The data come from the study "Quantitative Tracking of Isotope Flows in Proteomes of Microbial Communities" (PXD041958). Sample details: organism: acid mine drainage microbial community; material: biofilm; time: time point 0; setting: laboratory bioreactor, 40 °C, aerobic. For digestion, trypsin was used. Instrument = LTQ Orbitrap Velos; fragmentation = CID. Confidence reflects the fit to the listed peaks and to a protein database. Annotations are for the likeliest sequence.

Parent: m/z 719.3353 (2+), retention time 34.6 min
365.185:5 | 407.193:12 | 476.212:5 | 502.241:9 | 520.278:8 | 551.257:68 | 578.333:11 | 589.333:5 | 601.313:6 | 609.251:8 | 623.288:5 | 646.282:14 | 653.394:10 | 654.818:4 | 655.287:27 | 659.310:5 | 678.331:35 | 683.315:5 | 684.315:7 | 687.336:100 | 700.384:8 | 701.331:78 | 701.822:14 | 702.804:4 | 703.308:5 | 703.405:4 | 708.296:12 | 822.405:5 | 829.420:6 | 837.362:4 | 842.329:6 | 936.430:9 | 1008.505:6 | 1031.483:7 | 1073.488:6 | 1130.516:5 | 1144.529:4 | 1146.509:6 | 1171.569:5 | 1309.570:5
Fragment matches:
- 578.333: y5+
- 822.405: y7+
- 1008.505: y9+
- 1171.569: y10+
- 654.818: y11++
- 646.282: b11++
- 842.329: b7-H2O+
- 687.336: p-CH4SO++
Sequence: EHYSVEDGM[+15.9949]VKK
Probability correct: 0.90
Other contenders: -
PTMs: oxidation on M9
Chemical formula: C61H96N16O22S
Precursor error: -3.2 ppm
Intensity explained: 28%
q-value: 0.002
Precursor neutral mass: 1436.656 Da